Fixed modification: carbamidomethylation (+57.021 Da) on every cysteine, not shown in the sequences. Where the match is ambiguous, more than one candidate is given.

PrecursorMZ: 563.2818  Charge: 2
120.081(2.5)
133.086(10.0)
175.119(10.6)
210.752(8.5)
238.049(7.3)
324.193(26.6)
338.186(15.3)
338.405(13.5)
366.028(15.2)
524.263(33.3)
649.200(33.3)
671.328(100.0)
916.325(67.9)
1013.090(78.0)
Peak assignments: 175.119 [y1 +R], 338.186 [y2 +Y], 524.263 [y3 +W], 671.328 [y4 +F], 324.193 [b3 +(-17.03)-QVL], 120.081 [imm. F]
ID: (-17.03)-QVLMFWYR, probability 99%
Formula: C56H76N12O11S
Calculated monoisotopic mass: 1124.5477 Da
Backbone bonds with an ion: 5 of 7
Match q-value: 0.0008
Protein: Uncharacterized protein (CHLRE_09g411200v5, A8J4Q7)
Observed mass: 1124.549 Da
Order not shown by the fragments: Q1-L3

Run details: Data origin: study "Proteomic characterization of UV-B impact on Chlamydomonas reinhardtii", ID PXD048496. Sample source (organism): Chlamydomonas reinhardtii. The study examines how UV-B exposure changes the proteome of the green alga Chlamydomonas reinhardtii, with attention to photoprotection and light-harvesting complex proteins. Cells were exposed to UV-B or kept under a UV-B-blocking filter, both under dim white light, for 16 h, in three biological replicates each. Proteolytic enzyme: trypsin. Data were collected on Q Exactive HF.